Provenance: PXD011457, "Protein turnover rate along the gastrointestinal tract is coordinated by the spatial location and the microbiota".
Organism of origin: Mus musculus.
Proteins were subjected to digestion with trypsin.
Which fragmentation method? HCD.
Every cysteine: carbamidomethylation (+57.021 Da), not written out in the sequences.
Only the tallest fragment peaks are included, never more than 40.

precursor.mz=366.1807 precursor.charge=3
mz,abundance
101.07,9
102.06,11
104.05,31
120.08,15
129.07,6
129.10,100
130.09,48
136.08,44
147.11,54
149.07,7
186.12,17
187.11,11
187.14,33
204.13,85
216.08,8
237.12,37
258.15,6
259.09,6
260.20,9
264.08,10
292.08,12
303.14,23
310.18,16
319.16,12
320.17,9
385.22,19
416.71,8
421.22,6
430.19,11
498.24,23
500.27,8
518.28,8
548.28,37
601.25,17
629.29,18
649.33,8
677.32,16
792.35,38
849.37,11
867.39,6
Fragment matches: 147.11 (y1); 204.13 (y2); 319.16 (y3); 416.71 (y7++); 498.24 (y8++); 421.22 (b3); 649.33 (b5); 129.10 (y1-H2O); 130.09 (y1-NH3); 186.12 (y2-H2O); 187.11 (y2-NH3); 430.19 (y4-H2O); 237.12 (a2); 320.17 (YR internal); 385.22 (RLD internal); 548.28 (YRLD internal); 102.06 (immonium E); 136.08 (immonium Y)
Rank 1: TYRLDEDGK [0.99]
Mods: none; Elemental formula: C46H73N13O18; Bonds covered: 7 of 8; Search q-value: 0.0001; Organism: Mus musculus; Observed mass: 1095.520 Da; Stretches of unproven order: L4-D5